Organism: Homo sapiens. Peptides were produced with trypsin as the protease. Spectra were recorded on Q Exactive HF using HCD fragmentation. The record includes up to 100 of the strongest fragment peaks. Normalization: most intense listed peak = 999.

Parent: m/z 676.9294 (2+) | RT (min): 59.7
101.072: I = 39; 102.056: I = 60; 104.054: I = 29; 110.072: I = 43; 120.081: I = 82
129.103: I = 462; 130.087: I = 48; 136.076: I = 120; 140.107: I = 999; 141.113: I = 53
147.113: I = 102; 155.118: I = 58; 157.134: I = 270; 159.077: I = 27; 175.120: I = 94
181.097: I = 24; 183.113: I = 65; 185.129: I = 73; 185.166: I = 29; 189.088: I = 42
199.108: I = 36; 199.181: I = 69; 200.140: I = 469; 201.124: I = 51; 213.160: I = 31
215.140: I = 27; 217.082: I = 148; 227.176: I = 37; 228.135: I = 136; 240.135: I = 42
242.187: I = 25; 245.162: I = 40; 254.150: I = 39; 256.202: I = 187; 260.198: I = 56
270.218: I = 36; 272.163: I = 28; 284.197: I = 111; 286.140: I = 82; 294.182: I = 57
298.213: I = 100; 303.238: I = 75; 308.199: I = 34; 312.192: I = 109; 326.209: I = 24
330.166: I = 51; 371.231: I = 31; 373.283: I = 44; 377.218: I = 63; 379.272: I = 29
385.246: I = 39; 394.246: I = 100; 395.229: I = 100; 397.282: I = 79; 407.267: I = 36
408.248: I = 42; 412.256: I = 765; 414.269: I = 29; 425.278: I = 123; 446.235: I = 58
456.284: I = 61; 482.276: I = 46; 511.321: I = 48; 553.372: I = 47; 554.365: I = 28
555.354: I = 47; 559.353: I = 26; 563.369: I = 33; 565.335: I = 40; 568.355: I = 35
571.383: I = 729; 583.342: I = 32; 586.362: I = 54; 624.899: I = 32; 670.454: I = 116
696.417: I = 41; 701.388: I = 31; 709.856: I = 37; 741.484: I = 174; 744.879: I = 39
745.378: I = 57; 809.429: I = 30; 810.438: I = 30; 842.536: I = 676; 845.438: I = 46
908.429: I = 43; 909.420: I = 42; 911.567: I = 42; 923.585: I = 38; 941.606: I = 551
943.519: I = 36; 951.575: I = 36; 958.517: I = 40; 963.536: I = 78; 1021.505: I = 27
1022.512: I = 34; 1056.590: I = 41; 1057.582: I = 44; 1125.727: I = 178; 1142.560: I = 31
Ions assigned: 147.113: y1+ +K, 260.198: y2+ +L, 373.283: y3+ +L, 571.383: y5+ +PT, 670.454: y6+ +V, 741.484: y7+ +A, 842.536: y8+ +T, 941.606: y9+ +V, 1125.727: y10+ +K(+56.03), 563.369: y10++, 228.135: b2+ +NL, 412.256: b3+ +K(+56.03), 511.321: b4+ +V, 129.103: y1-H2O+, 130.087: y1-NH3+, 242.187: y2-H2O+, 553.372: y5-H2O+, 394.246: b3-H2O+, 395.229: b3-NH3+, 482.276: b9-NH3++, 200.140: a2+, 181.097: int. PT-H2O, 183.113: int. VT-H2O, 199.108: int. PT, 199.181: int. LL-CO, 201.124: int. VT, 215.140: int. TL, 227.176: int. LL, 254.150: int. VTA-H2O, 256.202: int. K(+56.03)V-CO, 270.218: int. LK(+56.03)-CO, 272.163: int. VTA, 284.197: int. K(+56.03)V, 294.182: int. PTL-H2O, 298.213: int. LK(+56.03), 312.192: int. PTL, 371.231: int. VTAV, 385.246: int. K(+56.03)VT, 397.282: int. LK(+56.03)V, 425.278: int. PTLL, 456.284: int. K(+56.03)VTA
Sequence: NLK(+56.03)VTAVPTLLK [very likely]
Chemical formula: C63H113N15O17
Error: +0.3 ppm
Explained intensity: 61%
Bond coverage: 9 of 11
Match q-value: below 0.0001
Protein: Thioredoxin domain-containing protein 17 (TXNDC17, Q9BRA2)
Measured neutral mass: 1351.844 Da
Residues the ladder does not order: N1-L2, P8-T9